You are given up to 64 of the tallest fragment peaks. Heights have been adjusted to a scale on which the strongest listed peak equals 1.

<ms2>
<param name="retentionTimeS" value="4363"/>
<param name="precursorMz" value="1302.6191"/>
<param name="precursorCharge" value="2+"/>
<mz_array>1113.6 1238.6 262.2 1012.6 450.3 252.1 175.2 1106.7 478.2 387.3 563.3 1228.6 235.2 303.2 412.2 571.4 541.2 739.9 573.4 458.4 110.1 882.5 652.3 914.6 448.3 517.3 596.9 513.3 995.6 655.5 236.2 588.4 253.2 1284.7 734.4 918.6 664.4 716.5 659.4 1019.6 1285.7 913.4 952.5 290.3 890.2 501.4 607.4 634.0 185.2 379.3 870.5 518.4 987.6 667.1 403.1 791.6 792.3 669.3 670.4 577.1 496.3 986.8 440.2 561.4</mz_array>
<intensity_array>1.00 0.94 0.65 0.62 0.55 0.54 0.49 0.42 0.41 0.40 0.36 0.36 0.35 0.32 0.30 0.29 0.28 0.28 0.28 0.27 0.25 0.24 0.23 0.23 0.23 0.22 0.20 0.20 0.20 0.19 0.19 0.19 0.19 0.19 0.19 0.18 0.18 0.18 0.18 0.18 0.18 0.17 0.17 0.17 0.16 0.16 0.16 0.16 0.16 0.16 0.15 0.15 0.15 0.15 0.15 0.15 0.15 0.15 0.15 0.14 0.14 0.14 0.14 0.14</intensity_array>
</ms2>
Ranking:
1. FNMPSSDAIYLHDTPNHTLFQR - 99%
Modified residues: none
Elemental formula: C116H170N32O35S
Error: +0.4 ppm
Explained intensity: 35%
Bond coverage: 11 of 21
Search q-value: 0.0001
Order not fixed by the main ion series: F1-N2, P4-D7, A8-Y10, L11-H12, P15-T18
Fragment ions:
y1+ +R	175.2
y2+ +Q	303.2
y3+ +F	450.3
y4+ +L	563.3
y8+	1012.6
y9+ +T	1113.6
y10+ +D	1228.6
y12++ +LH	739.9
y15++ +AIY	913.4
y19++	1106.7
b2+ +FN	262.2
y8-NH3+	995.6
y5+ or b6+	664.4
imm H	110.1

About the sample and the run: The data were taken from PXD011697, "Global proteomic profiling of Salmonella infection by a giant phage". The sample was prepared from Salmonella phage SPN3US. Conditions of this sample: material: cells; medium: M9CA medium with glucose. The protease used was trypsin. The mass spectrometer was Orbitrap Fusion Lumos. Expect fragment mass errors of up to 0.5 m/z.